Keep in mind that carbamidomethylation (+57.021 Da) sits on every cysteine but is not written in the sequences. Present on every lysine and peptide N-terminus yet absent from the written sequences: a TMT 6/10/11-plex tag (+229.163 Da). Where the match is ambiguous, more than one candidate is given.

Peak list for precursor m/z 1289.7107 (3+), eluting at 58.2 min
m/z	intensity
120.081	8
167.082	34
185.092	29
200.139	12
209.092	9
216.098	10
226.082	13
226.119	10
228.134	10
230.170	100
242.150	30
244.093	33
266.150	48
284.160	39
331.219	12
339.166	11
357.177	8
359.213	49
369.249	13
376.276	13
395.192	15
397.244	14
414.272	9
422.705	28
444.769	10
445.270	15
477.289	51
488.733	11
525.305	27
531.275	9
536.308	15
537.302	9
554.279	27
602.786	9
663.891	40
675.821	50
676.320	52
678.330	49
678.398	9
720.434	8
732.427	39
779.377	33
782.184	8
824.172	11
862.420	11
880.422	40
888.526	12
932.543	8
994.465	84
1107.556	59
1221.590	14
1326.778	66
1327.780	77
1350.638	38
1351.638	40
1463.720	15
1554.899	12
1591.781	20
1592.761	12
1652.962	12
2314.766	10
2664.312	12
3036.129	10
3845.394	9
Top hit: ETW[+31.9898]TTNINEIQPSVLQVVNLPIVERPVCK
Confidence in the match: 90%
Could also be: n/a
PTMs: dioxidation on W3 | Molecular formula: C166[13C]8H286N42[15N]2O52S | Error: +2.2 ppm | Intensity explained: 63% | Backbone bonds with an ion: 17 of 28 | Source protein: Prothrombin (F2, P19221) | Protein positions: 506-534 | Taxon: Mus musculus | Measured neutral mass: 3866.110 Da
Fragment ions: 230.170 = intact tag | 994.465 = b6 | 1327.780 = y9 M+1 | 1326.778 = y9 | 1107.556 = b7 | 678.330 = b3 | 359.213 = b1 | 266.150 = internal PSV-H2O | 663.891 = y9^2+ | 1351.638 = b9 M+1 | 880.422 = b5 | 284.160 = internal PSV | 732.427 = y4 | 1350.638 = b9 | 779.377 = b4 | 525.305 = internal PSVLQ | 1591.781 = b11 | 536.308 = y2 | 1463.720 = b10 | 397.244 = internal PSVL | 1221.590 = b8 | 376.276 = y1 | 331.219 = a1 | 1652.962 = y12 | 888.526 = y5 | 339.166 = internal INE-H2O | 862.420 = b5-H2O | 444.769 = y5^2+ | 357.177 = internal INE | 720.434 = y10^2+

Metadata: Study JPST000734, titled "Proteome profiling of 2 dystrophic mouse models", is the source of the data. The biological source of the sample is Mus musculus. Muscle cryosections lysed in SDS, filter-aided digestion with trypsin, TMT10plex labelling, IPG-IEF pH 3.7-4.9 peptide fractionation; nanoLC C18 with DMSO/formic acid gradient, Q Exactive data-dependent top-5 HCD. Recorded for this sample: strain: C57BL/6 background; material: tibialis anterior muscle; health: mixed: healthy and Duchenne muscular dystrophy models; multiplexed genotypes: wild type, mdx, mdx52 (3 mice each); fraction: IEF fraction 63. Cleavage enzyme: trypsin. Fragmentation by HCD; spectra measured on Q Exactive.